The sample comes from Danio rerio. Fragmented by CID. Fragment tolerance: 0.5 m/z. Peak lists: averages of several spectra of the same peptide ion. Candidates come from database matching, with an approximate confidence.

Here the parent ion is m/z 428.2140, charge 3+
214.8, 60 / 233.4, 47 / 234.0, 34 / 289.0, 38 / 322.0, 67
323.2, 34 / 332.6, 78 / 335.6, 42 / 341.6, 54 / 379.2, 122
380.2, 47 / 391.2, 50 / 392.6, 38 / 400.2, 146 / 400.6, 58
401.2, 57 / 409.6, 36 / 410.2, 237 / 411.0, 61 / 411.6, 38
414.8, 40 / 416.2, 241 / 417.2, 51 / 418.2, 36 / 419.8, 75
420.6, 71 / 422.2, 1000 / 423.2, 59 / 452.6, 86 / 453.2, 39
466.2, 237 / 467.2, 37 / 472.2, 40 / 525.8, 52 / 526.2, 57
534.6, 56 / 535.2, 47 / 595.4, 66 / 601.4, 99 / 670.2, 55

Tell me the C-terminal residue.
Arginine, written R.

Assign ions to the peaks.
379.2 is y3; 466.2 is y4; 595.4 is y5; 601.4 is b6; 452.6 is b9^2; 400.2 is b8-H2O^2; 422.2 is p-H2O^3; 467.2 is y4+i

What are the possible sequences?
LTSADLSESGFR (99%)

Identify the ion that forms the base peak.
What appears at m/z 422.2 is p-H2O^3, namely the whole peptide after loss of water.

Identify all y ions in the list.
y3, y4 and y5.